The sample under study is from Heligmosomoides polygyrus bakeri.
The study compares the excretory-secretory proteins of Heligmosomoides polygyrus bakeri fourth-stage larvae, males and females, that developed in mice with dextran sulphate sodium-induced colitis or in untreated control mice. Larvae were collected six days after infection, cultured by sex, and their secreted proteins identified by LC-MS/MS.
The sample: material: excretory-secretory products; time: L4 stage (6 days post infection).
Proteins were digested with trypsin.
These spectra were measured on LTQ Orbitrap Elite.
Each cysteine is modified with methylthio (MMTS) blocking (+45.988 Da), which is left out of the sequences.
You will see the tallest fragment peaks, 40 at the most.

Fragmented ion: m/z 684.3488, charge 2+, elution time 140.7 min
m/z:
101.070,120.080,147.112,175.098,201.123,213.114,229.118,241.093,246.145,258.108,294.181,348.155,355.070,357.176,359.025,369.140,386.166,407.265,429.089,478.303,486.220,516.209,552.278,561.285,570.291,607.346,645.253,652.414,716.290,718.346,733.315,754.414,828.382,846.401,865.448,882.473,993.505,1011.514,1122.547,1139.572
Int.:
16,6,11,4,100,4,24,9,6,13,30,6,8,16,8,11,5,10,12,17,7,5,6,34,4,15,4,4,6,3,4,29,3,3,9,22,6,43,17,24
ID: DIQEQFQ[Deamidated]AIFK, 0.99
Modifications: deamidation on Q7 | Calculated mass: 1366.6769 Da | Mass error: +4.5 ppm | Intensity explained: 82% | Bonds covered: 9 of 10 | Order taken from the database: D1-I2
What each peak is: 101.07 immonium Q; 120.08 immonium F; 147.11 y1; 201.12 a2; 229.12 b2; 258.11 QE internal; 294.18 y2; 348.16 FQ[Deamidated]A internal; 357.18 b3; 386.17 QEQ internal; 407.27 y3; 478.30 y4; 486.22 b4; 561.29 y9-H2O(2+); 570.29 y9(2+); 607.35 y5; 754.41 y6; 865.45 y7-NH3; 882.47 y7; 993.51 y8-H2O; 1011.51 y8; 1122.55 y9-NH3; 1139.57 y9